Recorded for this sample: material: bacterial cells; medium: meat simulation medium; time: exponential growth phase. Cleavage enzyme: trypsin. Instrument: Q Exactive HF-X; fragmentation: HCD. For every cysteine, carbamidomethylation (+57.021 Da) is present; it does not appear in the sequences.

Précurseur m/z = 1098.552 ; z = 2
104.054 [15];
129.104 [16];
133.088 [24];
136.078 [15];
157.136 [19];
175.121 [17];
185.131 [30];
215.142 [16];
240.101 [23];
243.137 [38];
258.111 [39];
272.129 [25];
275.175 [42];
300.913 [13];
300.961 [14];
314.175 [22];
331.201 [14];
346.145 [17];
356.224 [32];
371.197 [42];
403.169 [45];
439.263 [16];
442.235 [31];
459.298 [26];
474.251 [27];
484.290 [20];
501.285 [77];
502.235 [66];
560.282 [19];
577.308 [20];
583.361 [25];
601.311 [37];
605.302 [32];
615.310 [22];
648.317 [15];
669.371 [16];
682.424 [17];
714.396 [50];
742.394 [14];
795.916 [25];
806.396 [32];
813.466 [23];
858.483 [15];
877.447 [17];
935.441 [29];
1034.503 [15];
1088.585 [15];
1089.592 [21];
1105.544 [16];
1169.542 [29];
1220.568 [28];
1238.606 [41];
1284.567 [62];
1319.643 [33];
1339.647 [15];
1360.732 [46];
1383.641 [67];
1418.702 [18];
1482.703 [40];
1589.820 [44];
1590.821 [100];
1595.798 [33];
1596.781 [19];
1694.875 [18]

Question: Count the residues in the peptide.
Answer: The peptide has 20 residues.

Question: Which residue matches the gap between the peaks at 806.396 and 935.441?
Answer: The step is 129.045; glutamate (E) has residue mass 129.043 and matches it.

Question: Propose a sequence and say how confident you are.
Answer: MVDGVVLVVDAYEGTM(+15.99)PQTR
Probability correct: 99%

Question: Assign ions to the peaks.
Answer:
- y_1, 175.121
- y_4, 501.285
- y_5, 648.317
- y_7, 806.396
- y_8, 935.441
- y_10, 1169.542
- y_11, 1284.567
- y_12, 1383.641
- y_13, 1482.703
- y_14, 1595.798
- y_15, 1694.875
- b_3, 346.145
- b_4, 403.169
- b_5, 502.235
- b_6, 601.311
- b_7, 714.396
- b_8, 813.466
- y_7-CH4SO, 742.394
- y_9-CH4SO, 1034.503
- y_10-CH4SO, 1105.544
- y_11-CH4SO, 1220.568
- y_12-CH4SO, 1319.643
- VDG internal, 272.129
- VDGV internal, 371.197
- Imm-M, 104.054
- Imm-Y, 136.078
Likely also present: ALEQYPFEQMVENGVAIGAK (2+), giving b_2 185.131, y_3 275.175, b_3 314.175, b_4 442.235, y_5 459.298, b_5 605.302, y_9 858.483, y_11 1088.585, y_15 1589.820